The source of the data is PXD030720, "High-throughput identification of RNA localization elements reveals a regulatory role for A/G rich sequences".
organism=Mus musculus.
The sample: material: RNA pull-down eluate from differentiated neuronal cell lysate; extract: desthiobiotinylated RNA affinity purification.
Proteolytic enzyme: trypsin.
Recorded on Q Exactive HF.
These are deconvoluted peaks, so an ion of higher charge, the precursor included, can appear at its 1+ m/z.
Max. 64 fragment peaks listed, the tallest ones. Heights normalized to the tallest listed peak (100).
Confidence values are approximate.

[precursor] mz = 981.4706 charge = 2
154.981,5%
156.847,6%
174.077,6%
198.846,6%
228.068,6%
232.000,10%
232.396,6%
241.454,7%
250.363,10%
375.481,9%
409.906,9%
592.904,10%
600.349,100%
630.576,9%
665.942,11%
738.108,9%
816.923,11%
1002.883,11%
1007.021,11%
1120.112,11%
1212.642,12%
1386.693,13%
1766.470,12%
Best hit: MASSAQSSGSSGGPAVPTVQR (about even)
Marked peaks: 600.349 y5, 1212.642 y13, 1386.693 y15